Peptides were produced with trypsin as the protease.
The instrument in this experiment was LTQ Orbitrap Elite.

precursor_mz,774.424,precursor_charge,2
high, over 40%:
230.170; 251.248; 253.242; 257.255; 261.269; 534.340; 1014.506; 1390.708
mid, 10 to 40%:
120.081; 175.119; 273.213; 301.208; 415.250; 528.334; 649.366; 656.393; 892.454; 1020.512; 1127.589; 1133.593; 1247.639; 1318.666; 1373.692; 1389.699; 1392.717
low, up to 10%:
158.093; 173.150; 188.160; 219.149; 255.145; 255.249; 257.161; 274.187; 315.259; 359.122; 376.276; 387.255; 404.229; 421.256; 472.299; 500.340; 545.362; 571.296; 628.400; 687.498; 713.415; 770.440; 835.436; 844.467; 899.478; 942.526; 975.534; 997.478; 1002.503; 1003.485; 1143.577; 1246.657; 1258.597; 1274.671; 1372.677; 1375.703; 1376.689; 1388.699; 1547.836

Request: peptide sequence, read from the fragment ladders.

Neutral mass 1546.833 Da (precursor m/z 774.424, 2+).

Beginning at water plus a proton (19.018), read the y ions from the C-terminus:
y1 175.119: +156.101 = R
y2 274.187: +99.068 = V
y3 421.256: +147.069 = F
y4 534.340: +113.084 = L/I
y5 649.366: +115.026 = D
y ion 835.436: +186.070 = a gap that could be W, or A + D, or E + G
y ion 892.454: +57.018 = G
y ion 1020.512: +128.058 = Q
y ion 1133.593: +113.081 = L/I
y ion 1247.639: +114.046 = N
The gap from the last y ion to the whole peptide (MH+) is 300.20, which corresponds to A with the terminal +229.16

Series: b; read from: N-terminus; start: a proton (1.007):
b1 301.208: +300.201 = A with the terminal +229.16
b2 415.250: +114.042 = N
b3 528.334: +113.084 = L/I
b4 656.393: +128.059 = Q
b5 713.415: +57.022 = G
b6 770.440: +57.025 = G
b7 899.478: +129.038 = E
b8 1014.506: +115.028 = D
b9 1127.589: +113.083 = L/I
Gap from the last b ion to MH+ - H2O: 402.24 = a gap, left open

The spectrum matches [TMT6plex]-ANLQGGEDLFVR, whose calculated mass is 1546.831 Da. These steps cannot tell L from I.

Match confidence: 99%
Peak identities: [(175.12, "y1+"), (274.19, "y2+"), (421.26, "y3+"), (534.34, "y4+"), (649.37, "y5+"), (835.44, "y7+"), (892.45, "y8+"), (1020.51, "y9+"), (1133.59, "y10+"), (1247.64, "y11+"), (301.21, "b1+"), (415.25, "b2+"), (528.33, "b3+"), (656.39, "b4+"), (713.42, "b5+"), (770.44, "b6+"), (899.48, "b7+"), (1014.51, "b8+"), (1127.59, "b9+"), (158.09, "y1-NH3+"), (257.16, "y2-NH3+"), (404.23, "y3-NH3+"), (1002.50, "y9-H2O+"), (1003.49, "y9-NH3+"), (997.48, "b8-NH3+"), (273.21, "a1+"), (387.26, "a2+"), (500.34, "a3+"), (628.40, "a4+"), (1547.84, "parent+"), (359.12, "internal-GGED"), (120.08, "imm. F"), (230.17, "tag ion")]